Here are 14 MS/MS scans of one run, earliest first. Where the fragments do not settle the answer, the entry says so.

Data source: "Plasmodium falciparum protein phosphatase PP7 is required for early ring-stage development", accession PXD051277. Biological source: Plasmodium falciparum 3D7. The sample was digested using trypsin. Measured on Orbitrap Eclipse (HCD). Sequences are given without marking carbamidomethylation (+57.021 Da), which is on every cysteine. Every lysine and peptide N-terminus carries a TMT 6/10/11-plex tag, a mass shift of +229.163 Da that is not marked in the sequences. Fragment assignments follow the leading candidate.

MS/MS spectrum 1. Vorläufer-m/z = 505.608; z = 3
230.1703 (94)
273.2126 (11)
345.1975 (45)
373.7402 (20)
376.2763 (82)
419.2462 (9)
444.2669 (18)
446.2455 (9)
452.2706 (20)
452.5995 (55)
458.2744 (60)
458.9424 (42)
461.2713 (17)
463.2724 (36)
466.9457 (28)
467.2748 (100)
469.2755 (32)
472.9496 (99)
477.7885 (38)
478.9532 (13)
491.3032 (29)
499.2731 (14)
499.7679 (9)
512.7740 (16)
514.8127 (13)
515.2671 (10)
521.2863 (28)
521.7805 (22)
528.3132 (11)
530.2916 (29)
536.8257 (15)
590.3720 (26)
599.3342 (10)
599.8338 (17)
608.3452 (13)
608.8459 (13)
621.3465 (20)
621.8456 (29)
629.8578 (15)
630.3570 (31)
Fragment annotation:
| m/z | ion |
|---|---|
| 230.1703 | intact tag |
| 345.1975 | b1 |
| 373.7402 | y4++ |
| 376.2763 | y1 |
| 446.2455 | b2 |
| 472.9496 | parent-H3PO4+++ |
| 491.3032 | y2 |
| 515.2671 | b3-H3PO4 |
| 521.2863 | b7-H3PO4++ |
| 536.8257 | y7-H3PO4++ |
| 590.3720 | y3 |
Putative peptide: DTS(ph)RRVDK
ID confidence: 0.95
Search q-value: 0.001
From protein: Uncharacterized protein (PF3D7_0212500, O96205)
Measured neutral mass: 1513.802 Da

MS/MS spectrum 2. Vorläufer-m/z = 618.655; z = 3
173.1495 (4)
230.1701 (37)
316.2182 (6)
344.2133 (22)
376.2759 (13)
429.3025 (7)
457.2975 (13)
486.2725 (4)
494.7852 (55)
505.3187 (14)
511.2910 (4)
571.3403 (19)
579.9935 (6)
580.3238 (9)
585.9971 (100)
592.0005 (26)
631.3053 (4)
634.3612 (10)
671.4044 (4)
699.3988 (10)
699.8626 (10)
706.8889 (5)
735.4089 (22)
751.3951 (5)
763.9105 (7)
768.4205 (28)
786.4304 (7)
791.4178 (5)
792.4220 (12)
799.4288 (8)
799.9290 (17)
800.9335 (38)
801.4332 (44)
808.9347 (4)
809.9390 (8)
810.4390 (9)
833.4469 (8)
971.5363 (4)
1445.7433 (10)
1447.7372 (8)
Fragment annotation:
| m/z | ion |
|---|---|
| 230.1701 | intact tag |
| 316.2182 | a1 |
| 344.2133 | b1 |
| 376.2759 | y1 |
| 429.3025 | a2 |
| 457.2975 | b2 |
| 486.2725 | y6-NH3++ |
| 494.7852 | y6++ |
| 505.3187 | y2 |
| 511.2910 | b7-H3PO4++ |
| 571.3403 | b3 |
| 585.9971 | parent-H3PO4+++ |
| 634.3612 | y3 |
| 671.4044 | a4 |
| 699.3988 | b4 |
| 706.8889 | y10-H3PO4++ |
| 735.4089 | y4 |
| 768.4205 | b5-H3PO4 |
| 971.5363 | y6-NH3 |
Putative peptide: NLNQS(ph)PRTEEK
ID confidence: 0.99
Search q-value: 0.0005
From protein: Uncharacterized protein (PF3D7_1237500, Q8I548)
Measured neutral mass: 1852.943 Da

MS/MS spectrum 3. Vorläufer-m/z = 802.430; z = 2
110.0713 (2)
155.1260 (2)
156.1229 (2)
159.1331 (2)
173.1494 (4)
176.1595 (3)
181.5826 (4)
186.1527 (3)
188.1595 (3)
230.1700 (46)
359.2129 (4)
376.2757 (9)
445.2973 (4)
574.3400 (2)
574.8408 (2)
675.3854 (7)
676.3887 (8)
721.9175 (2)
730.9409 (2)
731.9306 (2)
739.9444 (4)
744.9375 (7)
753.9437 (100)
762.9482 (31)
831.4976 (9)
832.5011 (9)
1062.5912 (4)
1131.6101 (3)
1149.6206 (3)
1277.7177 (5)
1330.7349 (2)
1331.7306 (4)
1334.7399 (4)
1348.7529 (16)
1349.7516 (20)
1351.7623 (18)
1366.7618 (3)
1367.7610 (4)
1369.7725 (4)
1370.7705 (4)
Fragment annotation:
| m/z | ion |
|---|---|
| 230.1700 | intact tag |
| 359.2129 | b1 |
| 376.2757 | y1 |
| 445.2973 | y2-H3PO4 |
| 574.3400 | y3-H3PO4 |
| 675.3854 | y4-H3PO4 |
| 831.4976 | b3 |
| 832.5011 | b3 13C |
Putative peptide: EKDTES(ph)K
ID confidence: 0.80
Alternatives: EKDT(ph)ESK (prob. 0.10)
The site of the modification is ambiguous.
From protein: Mature parasite-infected erythrocyte surface antigen (PF3D7_0500800, Q8I492)
Measured neutral mass: 1602.845 Da

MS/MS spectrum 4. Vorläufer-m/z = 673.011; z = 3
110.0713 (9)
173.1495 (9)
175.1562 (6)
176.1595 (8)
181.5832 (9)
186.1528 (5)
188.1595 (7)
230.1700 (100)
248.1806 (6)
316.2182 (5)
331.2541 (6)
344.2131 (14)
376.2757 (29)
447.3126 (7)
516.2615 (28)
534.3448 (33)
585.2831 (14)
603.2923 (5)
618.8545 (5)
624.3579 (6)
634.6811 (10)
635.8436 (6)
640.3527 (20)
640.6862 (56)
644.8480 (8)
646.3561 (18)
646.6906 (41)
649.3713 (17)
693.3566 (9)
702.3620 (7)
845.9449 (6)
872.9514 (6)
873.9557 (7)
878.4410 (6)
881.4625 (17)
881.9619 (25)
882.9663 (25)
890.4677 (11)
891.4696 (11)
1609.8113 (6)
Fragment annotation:
| m/z | ion |
|---|---|
| 230.1700 | intact tag |
| 316.2182 | a1 |
| 344.2131 | b1 |
| 376.2757 | y1 |
| 447.3126 | y2 |
| 516.2615 | b3 |
| 534.3448 | y3 |
| 585.2831 | b4-H3PO4 |
| 635.8436 | b8-H3PO4++ |
| 640.3527 | parent-H3PO4+++ |
| 649.3713 | y4 |
| 693.3566 | b9-H3PO4++ |
| 702.3620 | KNDD internal |
| 878.4410 | y6 |
Putative peptide: NGDS(ph)VKNDDSAK
ID confidence: 0.99
From protein: Probable cytosolic iron-sulfur protein assembly protein CIAO1 homolog (PF3D7_1209400, Q8I5V5)
Measured neutral mass: 2016.011 Da

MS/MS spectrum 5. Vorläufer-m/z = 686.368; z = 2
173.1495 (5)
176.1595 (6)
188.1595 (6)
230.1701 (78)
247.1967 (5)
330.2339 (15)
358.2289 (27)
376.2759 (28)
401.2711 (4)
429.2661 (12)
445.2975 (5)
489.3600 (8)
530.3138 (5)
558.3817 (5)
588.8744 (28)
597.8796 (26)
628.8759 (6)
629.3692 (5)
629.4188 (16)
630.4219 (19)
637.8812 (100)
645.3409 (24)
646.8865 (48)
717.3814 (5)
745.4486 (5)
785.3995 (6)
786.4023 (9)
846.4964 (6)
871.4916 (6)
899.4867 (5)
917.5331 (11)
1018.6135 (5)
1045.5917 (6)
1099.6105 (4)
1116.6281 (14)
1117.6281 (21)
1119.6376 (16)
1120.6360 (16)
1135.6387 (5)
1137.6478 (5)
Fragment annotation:
| m/z | ion |
|---|---|
| 230.1701 | intact tag |
| 330.2339 | a1 |
| 358.2289 | b1 |
| 376.2759 | y1 |
| 401.2711 | a2 |
| 429.2661 | b2 |
| 489.3600 | y2 |
| 530.3138 | b3 |
| 558.3817 | y3-H3PO4 |
| 629.4188 | y4-H3PO4 |
| 645.3409 | b4 |
| 785.3995 | b6-H3PO4 |
Putative peptide: QATDAS(ph)IK
ID confidence: 0.99
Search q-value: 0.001
From protein: Uncharacterized protein (PF3D7_1115800, Q8IIK7)
Measured neutral mass: 1370.721 Da

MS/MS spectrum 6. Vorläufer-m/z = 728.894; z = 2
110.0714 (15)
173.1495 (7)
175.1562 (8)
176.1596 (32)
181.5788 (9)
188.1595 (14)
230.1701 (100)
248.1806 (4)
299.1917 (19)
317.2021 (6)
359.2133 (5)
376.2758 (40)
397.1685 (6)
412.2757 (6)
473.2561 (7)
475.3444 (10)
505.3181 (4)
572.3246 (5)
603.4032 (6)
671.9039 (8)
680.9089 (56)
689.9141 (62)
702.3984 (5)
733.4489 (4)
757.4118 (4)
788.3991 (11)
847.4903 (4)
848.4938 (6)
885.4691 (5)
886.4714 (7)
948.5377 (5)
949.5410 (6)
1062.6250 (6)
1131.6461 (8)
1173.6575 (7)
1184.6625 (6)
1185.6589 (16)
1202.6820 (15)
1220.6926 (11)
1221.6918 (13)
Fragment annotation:
| m/z | ion |
|---|---|
| 230.1701 | intact tag |
| 376.2758 | y1 |
| 397.1685 | b1 |
| 412.2757 | b2-H3PO4 |
| 475.3444 | y2 |
| 603.4032 | y3 |
Putative peptide: S(ph)LTNEQVK
ID confidence: 0.85
Alternatives: something else (prob. 0.15)
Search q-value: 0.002
From protein: Multidrug resistance-associated protein 2 (PF3D7_1229100, Q8I5C7)
Measured neutral mass: 1455.773 Da

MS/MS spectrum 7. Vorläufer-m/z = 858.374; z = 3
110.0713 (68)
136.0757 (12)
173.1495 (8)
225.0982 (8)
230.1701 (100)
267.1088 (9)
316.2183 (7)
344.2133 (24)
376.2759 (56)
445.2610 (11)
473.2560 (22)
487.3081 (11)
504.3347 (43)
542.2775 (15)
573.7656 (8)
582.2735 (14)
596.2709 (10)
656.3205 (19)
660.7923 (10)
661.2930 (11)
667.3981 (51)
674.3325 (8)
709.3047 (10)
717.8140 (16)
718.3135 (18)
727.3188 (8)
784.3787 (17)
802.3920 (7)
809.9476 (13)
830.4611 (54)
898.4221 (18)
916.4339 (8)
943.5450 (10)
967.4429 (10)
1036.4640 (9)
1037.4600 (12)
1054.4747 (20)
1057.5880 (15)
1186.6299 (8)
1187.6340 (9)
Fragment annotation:
| m/z | ion |
|---|---|
| 110.0713 | imm(H) |
| 136.0757 | imm(Y) |
| 230.1701 | intact tag |
| 267.1088 | HE internal |
| 316.2183 | a1 |
| 344.2133 | b1 |
| 376.2759 | y1 |
| 445.2610 | a2 |
| 473.2560 | b2 |
| 487.3081 | y2-NH3 |
| 504.3347 | y2 |
| 542.2775 | b3-H2O |
| 656.3205 | b4-H2O |
| 667.3981 | y3 |
| 674.3325 | b4 |
| 784.3787 | b5-H2O |
| 802.3920 | b5 |
| 830.4611 | y4 |
| 898.4221 | b6-H2O |
| 916.4339 | b6 |
| 943.5450 | y5 |
| 1057.5880 | y6 |
| 1186.6299 | y7 |
| 1187.6340 | y7 13C |
Putative peptide: NESNQNS(ph)S(ph)HENIYYQK
ID confidence: 0.70
Alternatives: NES(ph)NQNSS(ph)HENIYYQK (prob. 0.15); NES(ph)NQNS(ph)SHENIYYQK (prob. 0.10)
The site of the modification is ambiguous.
From protein: Basal complex transmembrane protein 1 (PF3D7_0611600, C6KSW1)
Measured neutral mass: 2572.100 Da

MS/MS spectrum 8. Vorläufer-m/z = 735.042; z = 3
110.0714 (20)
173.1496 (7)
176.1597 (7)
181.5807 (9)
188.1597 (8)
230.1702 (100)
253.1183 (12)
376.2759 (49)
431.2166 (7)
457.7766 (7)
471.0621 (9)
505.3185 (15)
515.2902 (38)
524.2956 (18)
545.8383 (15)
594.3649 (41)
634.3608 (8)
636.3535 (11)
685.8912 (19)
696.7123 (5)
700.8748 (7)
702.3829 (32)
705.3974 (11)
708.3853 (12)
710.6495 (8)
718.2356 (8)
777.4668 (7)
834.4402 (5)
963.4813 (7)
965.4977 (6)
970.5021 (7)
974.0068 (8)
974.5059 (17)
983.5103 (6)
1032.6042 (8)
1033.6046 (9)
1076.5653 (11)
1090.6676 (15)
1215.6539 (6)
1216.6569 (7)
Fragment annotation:
| m/z | ion |
|---|---|
| 230.1702 | intact tag |
| 376.2759 | y1 |
| 457.7766 | b5-H3PO4++ |
| 505.3185 | y2 |
| 515.2902 | b6-H3PO4++ |
| 634.3608 | y3 |
| 636.3535 | b8-H3PO4++ |
| 700.8748 | b9-H3PO4++ |
| 702.3829 | parent-H3PO4+++ |
| 705.3974 | y4 |
| 834.4402 | y5 |
| 963.4813 | y6 |
| 1076.5653 | y7 |
Putative peptide: GSKNS(ph)DIEEAEEK
ID confidence: 0.65
Alternatives: GS(ph)KNSDIEEAEEK (prob. 0.35)
The site of the modification is ambiguous.
From protein: PRE-binding protein (PF3D7_1011800, Q8IJS7)
Measured neutral mass: 2202.104 Da

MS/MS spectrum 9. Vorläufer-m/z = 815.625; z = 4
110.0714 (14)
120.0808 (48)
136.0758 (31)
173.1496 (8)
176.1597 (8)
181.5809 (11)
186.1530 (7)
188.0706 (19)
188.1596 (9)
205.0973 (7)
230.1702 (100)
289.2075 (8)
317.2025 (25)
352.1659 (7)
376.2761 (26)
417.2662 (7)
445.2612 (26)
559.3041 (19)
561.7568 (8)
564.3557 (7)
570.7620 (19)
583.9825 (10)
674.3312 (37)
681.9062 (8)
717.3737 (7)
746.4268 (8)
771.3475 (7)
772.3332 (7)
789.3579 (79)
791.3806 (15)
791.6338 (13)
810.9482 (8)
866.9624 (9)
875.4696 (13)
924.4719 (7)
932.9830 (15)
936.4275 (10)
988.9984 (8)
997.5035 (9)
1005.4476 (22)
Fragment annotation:
| m/z | ion |
|---|---|
| 120.0808 | imm(F) |
| 136.0758 | imm(Y) |
| 230.1702 | intact tag |
| 289.2075 | a1 |
| 317.2025 | b1 |
| 376.2761 | y1 |
| 417.2662 | a2 |
| 445.2612 | b2 |
| 559.3041 | b3 |
| 583.9825 | y10+++ |
| 674.3312 | b4 |
| 681.9062 | y7++ |
| 746.4268 | y8++ |
| 771.3475 | b5-H2O |
| 772.3332 | b5-NH3 |
| 789.3579 | b5 |
| 810.9482 | y9++ |
| 866.9624 | y10-NH3++ |
| 875.4696 | y10++ |
| 924.4719 | y11-NH3++ |
| 932.9830 | y11++ |
| 936.4275 | b6 |
| 988.9984 | y12-NH3++ |
| 997.5035 | y12++ |
| 1005.4476 | b7-H3PO4 |
Putative peptide: SQNDDFS(ph)YEDEEEMNRNNKK
ID confidence: 0.95
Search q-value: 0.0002
From protein: Uncharacterized protein (PF3D7_0307700, O97255)
Measured neutral mass: 3258.471 Da

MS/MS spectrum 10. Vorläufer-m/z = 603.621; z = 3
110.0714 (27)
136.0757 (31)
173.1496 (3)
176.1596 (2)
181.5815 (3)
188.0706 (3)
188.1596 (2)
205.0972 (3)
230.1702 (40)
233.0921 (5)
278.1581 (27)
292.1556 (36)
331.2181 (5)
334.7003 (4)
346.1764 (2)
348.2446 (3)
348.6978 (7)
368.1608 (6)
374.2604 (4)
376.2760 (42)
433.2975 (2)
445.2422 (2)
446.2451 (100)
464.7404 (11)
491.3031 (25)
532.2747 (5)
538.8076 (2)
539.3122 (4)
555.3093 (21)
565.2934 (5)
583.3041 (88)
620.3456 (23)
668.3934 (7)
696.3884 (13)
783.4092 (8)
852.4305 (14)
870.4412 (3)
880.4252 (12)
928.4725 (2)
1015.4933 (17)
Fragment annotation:
| m/z | ion |
|---|---|
| 110.0714 | imm(H) |
| 136.0757 | imm(Y) |
| 230.1702 | intact tag |
| 292.1556 | b3++ |
| 331.2181 | b1 |
| 348.6978 | b4++ |
| 376.2760 | y1 |
| 446.2451 | b2 |
| 464.7404 | b6-H3PO4++ |
| 491.3031 | y2 |
| 555.3093 | a3 |
| 565.2934 | b3-H2O |
| 583.3041 | b3 |
| 620.3456 | y3 |
| 668.3934 | a4 |
| 696.3884 | b4 |
| 783.4092 | y4 |
| 852.4305 | y5-H3PO4 |
| 928.4725 | b6-H3PO4 |
| 1015.4933 | y6-H3PO4 |
Putative peptide: TDHLYS(ph)YEDK
ID confidence: 0.99
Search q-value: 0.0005
From protein: Protein serine/threonine kinase-1 (PF3D7_1445400, Q8IL19)
Measured neutral mass: 1807.841 Da

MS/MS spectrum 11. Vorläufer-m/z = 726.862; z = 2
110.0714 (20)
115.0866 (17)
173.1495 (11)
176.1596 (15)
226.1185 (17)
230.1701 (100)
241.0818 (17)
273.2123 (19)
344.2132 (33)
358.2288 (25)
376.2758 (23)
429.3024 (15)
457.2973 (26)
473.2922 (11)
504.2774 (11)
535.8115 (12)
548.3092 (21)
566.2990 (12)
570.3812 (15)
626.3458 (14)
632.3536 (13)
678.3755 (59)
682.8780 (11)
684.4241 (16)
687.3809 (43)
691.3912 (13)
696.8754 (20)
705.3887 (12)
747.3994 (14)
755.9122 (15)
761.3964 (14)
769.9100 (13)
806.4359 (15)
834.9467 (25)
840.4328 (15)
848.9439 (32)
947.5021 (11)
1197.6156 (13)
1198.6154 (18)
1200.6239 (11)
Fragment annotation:
| m/z | ion |
|---|---|
| 230.1701 | intact tag |
| 358.2288 | b1 |
| 376.2758 | y1 |
Putative peptide: QFES(ph)FEK
ID confidence: 0.90
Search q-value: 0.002
From protein: MATH and LRR domain-containing protein PFE0570w (PFE0570w, Q8I3Z1)
Measured neutral mass: 1451.709 Da

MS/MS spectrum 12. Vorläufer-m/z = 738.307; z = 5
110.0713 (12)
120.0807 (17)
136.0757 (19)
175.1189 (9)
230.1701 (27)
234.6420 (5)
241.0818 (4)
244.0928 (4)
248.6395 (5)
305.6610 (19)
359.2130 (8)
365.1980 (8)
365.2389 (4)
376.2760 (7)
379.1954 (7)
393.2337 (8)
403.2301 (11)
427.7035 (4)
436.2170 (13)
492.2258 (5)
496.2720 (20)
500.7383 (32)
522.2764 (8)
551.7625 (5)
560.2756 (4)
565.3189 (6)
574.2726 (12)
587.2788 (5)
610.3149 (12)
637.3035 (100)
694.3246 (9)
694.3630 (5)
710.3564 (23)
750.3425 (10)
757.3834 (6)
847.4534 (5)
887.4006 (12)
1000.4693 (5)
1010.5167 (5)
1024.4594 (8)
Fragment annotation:
| m/z | ion |
|---|---|
| 110.0713 | imm(H) |
| 120.0807 | imm(F) |
| 136.0757 | imm(Y) |
| 175.1189 | y1 |
| 230.1701 | intact tag |
| 244.0928 | NE internal |
| 248.6395 | b2++ |
| 305.6610 | b3++ |
| 359.2130 | b1 |
| 379.1954 | b4++ |
| 403.2301 | y3 |
| 427.7035 | b5-NH3++ |
| 436.2170 | b5++ |
| 492.2258 | b6-NH3++ |
| 496.2720 | b2 |
| 500.7383 | b6++ |
| 574.2726 | b7++ |
| 587.2788 | y5-H3PO4 |
| 610.3149 | b3 |
| 750.3425 | y6-H3PO4 |
| 757.3834 | b4 |
| 887.4006 | y7-H3PO4 |
| 1000.4693 | b6 |
| 1024.4594 | y8-H3PO4 |
Putative peptide: EHNFNEFLEEEYNNM(ox)NEHHHYS(ph)DVER
ID confidence: 0.99
From protein: Uncharacterized protein (PF3D7_1207000, Q8I5X5)
Measured neutral mass: 3686.499 Da

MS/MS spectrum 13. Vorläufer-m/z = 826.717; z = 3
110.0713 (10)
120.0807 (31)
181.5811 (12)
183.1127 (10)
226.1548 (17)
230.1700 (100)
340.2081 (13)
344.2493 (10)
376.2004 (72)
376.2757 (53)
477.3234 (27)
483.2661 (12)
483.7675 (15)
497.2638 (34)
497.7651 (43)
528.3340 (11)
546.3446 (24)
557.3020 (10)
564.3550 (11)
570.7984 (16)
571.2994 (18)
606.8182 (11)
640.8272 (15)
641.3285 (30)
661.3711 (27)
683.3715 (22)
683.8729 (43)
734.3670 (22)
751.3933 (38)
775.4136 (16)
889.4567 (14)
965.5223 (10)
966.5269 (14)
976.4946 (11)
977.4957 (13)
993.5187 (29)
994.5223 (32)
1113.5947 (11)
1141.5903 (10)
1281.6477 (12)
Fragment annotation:
| m/z | ion |
|---|---|
| 120.0807 | imm(F) |
| 230.1700 | intact tag |
| 376.2004 | b4++ |
| 376.2757 | y1 |
| 477.3234 | y2 |
| 497.2638 | b6++ |
| 497.7651 | b6++ 13C |
| 546.3446 | y3-H3PO4 |
| 570.7984 | b7++ |
| 571.2994 | b7++ 13C |
| 640.8272 | b9-H3PO4++ |
| 661.3711 | y4-H3PO4 |
| 734.3670 | b4-NH3 |
| 751.3933 | b4 |
| 775.4136 | y5-H3PO4 |
| 889.4567 | y6-H3PO4 |
| 965.5223 | a6 |
| 976.4946 | b6-NH3 |
| 977.4957 | b6-NH3 13C |
| 993.5187 | b6 |
| 994.5223 | b6 13C |
Putative peptide: RYSDIEFAS(ph)LNNDS(ph)TK
ID confidence: 0.95
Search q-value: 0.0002
From protein: Mannose-6-phosphate isomerase, putative (PF3D7_0801800, Q8IAL6)
Measured neutral mass: 2477.129 Da

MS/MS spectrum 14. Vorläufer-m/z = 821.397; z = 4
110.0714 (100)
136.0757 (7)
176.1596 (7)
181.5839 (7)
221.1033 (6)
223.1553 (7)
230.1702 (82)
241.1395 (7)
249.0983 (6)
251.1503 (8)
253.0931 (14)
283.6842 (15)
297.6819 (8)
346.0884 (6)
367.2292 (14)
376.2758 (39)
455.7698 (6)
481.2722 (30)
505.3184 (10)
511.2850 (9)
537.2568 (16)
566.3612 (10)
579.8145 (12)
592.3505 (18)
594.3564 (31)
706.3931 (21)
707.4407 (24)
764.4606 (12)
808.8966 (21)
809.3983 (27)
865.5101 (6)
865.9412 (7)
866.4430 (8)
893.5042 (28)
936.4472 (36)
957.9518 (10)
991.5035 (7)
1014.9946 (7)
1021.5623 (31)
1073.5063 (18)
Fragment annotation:
| m/z | ion |
|---|---|
| 110.0714 | imm(H) |
| 223.1553 | HL-CO internal |
| 230.1702 | intact tag |
| 241.1395 | b2++ |
| 251.1503 | HL internal |
| 253.0931 | HD internal |
| 297.6819 | b3++ |
| 346.0884 | DDD internal |
| 367.2292 | b1 |
| 376.2758 | y1 |
| 481.2722 | b2 |
| 505.3184 | y2 |
| 511.2850 | b7++ |
| 537.2568 | y7++ |
| 566.3612 | a3 |
| 579.8145 | b8++ |
| 592.3505 | y3 |
| 594.3564 | b3 |
| 706.3931 | y4 |
| 707.4407 | b4 |
| 764.4606 | b5 |
| 808.8966 | b12++ |
| 809.3983 | b12++ 13C |
| 865.5101 | a6 |
| 893.5042 | b6 |
| 936.4472 | y6 |
| 1021.5623 | b7 |
| 1073.5063 | y7 |
Putative peptide: HNIIGEQHLDDDLLS(ph)SIHDDNSEK
ID confidence: 0.60
Alternatives: HNIIGEQHLDDDLLSS(ph)IHDDNSEK (prob. 0.40)
The site of the modification is ambiguous.
From protein: Protein DOP1 homolog PFC0245c (PFC0245c, O97239)
Measured neutral mass: 3281.559 Da